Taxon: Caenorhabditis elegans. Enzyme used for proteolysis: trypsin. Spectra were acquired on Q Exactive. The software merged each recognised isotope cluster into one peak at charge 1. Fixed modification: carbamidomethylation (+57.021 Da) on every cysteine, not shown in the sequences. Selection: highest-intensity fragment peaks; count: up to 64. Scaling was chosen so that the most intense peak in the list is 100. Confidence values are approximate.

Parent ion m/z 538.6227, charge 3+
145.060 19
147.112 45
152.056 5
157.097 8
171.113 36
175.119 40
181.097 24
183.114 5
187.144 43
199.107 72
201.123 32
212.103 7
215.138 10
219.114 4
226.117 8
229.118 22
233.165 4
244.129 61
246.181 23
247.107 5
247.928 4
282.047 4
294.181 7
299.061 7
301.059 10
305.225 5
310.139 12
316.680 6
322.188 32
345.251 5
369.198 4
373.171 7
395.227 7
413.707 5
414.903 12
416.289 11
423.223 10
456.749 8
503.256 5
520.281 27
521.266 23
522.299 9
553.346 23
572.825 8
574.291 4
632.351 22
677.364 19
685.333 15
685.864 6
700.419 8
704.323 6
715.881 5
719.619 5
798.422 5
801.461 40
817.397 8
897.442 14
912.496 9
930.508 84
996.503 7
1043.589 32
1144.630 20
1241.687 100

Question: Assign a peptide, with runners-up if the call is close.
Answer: SGVEPTIETFHAVVK (almost certain, 99%)

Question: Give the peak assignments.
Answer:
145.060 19 b2
147.112 45 y1
152.056 5 n/a
157.097 8 int(GV)
171.113 36 int(AV)
175.119 40 n/a
181.097 24 int(PT-H2O)
183.114 5 n/a
187.144 43 int(TI-CO)
199.107 72 int(PT)
201.123 32 int(VE-CO)
212.103 7 n/a
215.138 10 int(TI)
219.114 4 n/a
226.117 8 b3-H2O
229.118 22 int(VE)
233.165 4 n/a
244.129 61 b3
246.181 23 y2
247.107 5 n/a
247.928 4 n/a
282.047 4 n/a
294.181 7 n/a
299.061 7 n/a
301.059 10 n/a
305.225 5 n/a
310.139 12 n/a
316.680 6 n/a
322.188 32 n/a
345.251 5 y3
369.198 4 n/a
373.171 7 b4
395.227 7 n/a
413.707 5 n/a
414.903 12 n/a
416.289 11 y4
423.223 10 n/a
456.749 8 y8-H2O^2+
503.256 5 n/a
520.281 27 n/a
521.266 23 n/a
522.299 9 y9^2+
553.346 23 y5
572.825 8 y10^2+
574.291 4 n/a
632.351 22 n/a
677.364 19 y12-NH3^2+
685.333 15 n/a
685.864 6 y12^2+
700.419 8 y6
704.323 6 n/a
715.881 5 n/a
719.619 5 n/a
798.422 5 n/a
801.461 40 y7
817.397 8 n/a
897.442 14 n/a
912.496 9 y8-H2O
930.508 84 y8
996.503 7 n/a
1043.589 32 y9
1144.630 20 y10
1241.687 100 y11